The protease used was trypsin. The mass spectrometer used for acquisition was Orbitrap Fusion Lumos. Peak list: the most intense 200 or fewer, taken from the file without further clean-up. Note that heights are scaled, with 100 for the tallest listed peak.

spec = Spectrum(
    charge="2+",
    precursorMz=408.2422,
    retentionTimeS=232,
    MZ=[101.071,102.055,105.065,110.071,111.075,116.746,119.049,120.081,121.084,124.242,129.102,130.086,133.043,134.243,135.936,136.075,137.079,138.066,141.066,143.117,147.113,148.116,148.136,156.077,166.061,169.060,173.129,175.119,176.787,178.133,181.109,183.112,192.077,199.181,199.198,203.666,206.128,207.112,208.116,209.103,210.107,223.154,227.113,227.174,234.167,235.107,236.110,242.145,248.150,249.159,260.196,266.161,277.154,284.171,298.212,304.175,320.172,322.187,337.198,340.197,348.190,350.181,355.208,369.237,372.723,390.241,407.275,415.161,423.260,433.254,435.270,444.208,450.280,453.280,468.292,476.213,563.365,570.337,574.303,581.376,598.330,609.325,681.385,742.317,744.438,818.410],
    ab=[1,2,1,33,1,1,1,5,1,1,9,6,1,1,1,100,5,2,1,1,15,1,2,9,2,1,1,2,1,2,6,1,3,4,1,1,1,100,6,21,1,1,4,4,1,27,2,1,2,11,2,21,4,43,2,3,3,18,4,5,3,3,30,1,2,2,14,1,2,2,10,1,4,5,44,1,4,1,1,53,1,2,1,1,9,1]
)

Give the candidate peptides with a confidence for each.
AYILAHK
Certainty: high

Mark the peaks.
y1	147.11
y2	284.17
y3	355.21
y4	468.29
y5	581.38
y6	744.44
y6++	372.72
b2	235.11
b3	348.19
y1-H2O	129.10
y1-NH3	130.09
y2-H2O	266.16
y3-H2O	337.20
y4-H2O	450.28
a2	207.11
internal AH-CO	181.11
internal IL-CO	199.18
internal AH	209.10
internal IL	227.17
internal YI-CO	249.16
internal YI	277.15
internal ILA	298.21
internal LAH	322.19
internal YIL	390.24
internal ILAH	435.27
imm. H	110.07
imm. Y	136.08
imm. H iso1	111.08
imm. Y iso1	137.08
y1 iso1	148.12
a2 iso1	208.12
internal AH iso1	210.11
b2 iso1	236.11

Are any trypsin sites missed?
No site was missed.

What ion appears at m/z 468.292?
Peak at m/z 468.292, assigned y4: the last 4 residues (LAHK), charge 1+.

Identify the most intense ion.
mz=136.075; ion=imm. Y; description=the immonium ion of tyrosine